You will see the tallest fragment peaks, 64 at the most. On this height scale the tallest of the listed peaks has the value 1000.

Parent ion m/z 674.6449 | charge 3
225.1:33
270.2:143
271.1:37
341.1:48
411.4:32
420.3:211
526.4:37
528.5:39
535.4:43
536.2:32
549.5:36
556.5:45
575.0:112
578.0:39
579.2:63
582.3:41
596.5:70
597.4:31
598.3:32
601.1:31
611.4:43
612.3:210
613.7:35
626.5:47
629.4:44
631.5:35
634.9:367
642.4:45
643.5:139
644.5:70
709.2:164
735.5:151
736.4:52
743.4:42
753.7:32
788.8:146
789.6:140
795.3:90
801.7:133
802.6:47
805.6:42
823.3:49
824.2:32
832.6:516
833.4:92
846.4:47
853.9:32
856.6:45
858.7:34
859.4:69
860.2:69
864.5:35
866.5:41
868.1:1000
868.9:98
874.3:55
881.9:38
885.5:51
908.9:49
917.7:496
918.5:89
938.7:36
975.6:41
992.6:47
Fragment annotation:
420.3 y3 +C[Carbamidomethyl]LK
535.4 y4 +D
864.5 y7 +ETV
992.6 y8 +Q
575.0 y9++ +R
643.5 y10++ +H
788.8 y12++ +C[Carbamidomethyl]M
832.6 y13++ +S
868.1 y14++ +A
917.7 y15++ +V
612.3 y15+++
874.3 b8
801.7 b14++
881.9 b15++ +C[Carbamidomethyl]
270.2 b3-H2O
709.2 y11++ or a7
735.5 y6 or b13-H2O++
Likeliest peptide: STVASC[Carbamidomethyl]MHRQETVDC[Carbamidomethyl]LK
Conf.: 99%
Modifications: carbamidomethylation on C6 and carbamidomethylation on C15; Formula: C80H136N26O29S3; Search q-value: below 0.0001; Observed mass: 2020.913 Da; Order not shown by the fragments: S1-T2, C6-M7, E11-V13, L16-K17

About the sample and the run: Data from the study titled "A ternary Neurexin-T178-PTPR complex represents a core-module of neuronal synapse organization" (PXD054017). The study covers Mus musculus and Rattus norvegicus. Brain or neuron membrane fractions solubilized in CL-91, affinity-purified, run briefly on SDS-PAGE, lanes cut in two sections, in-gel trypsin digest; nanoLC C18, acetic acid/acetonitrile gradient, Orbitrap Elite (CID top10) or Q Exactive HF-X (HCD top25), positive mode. The sample: material: brain membrane fraction; treatment: affinity purification with anti-NRX1A; method: Orbitrap Elite, CID top10. enzyme=trypsin. MS2 resolution: low (0.5 m/z tolerance).